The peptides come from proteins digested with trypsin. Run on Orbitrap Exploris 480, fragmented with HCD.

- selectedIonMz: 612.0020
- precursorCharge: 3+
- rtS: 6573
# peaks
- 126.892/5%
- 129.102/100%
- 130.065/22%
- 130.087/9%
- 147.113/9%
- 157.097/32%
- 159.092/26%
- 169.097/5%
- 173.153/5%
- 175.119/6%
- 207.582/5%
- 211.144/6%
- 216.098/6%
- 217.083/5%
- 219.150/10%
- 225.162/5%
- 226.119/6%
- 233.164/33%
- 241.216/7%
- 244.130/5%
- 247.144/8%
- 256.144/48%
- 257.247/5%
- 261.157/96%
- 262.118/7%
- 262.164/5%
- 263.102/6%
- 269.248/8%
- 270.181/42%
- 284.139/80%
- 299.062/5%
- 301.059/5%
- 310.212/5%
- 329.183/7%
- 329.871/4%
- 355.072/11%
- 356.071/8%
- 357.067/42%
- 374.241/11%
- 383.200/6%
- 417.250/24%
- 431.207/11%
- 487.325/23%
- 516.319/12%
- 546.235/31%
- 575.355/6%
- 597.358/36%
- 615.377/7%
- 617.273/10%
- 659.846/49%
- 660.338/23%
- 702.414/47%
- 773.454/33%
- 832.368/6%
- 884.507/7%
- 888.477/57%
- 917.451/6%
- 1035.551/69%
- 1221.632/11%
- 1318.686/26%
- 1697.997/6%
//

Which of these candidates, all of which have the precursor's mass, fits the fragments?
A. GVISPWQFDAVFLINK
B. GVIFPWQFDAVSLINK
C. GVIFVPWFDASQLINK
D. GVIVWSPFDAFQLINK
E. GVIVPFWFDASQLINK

Choice C, GVIFVPWFDASQLINK. Match counts for b and y ions: 6 for A, 7 for B, 16 for C, 8 for D and 12 for E.

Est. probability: 0.99
Annotation: 147.113 = y1+ +K | 261.157 = y2+ +N | 374.241 = y3+ +I | 487.325 = y4+ +L | 615.377 = y5+ +Q | 702.414 = y6+ +S | 773.454 = y7+ +A | 888.477 = y8+ +D | 1035.551 = y9+ +F | 1221.632 = y10+ +W | 1318.686 = y11+ +P | 659.846 = y11++ | 157.097 = b2+ +GV | 270.181 = b3+ +I | 417.250 = b4+ +F | 516.319 = b5+ +V | 130.087 = y1-NH3+ | 244.130 = y2-NH3+ | 129.102 = a2+ | 216.098 = internal SQ | 219.150 = internal FV-CO | 247.144 = internal FV | 256.144 = internal PW-CO | 263.102 = internal FD | 284.139 = internal PW | 329.183 = internal SQL | 431.207 = internal PWF | 546.235 = internal PWFD | 617.273 = internal PWFDA | 159.092 = Imm-W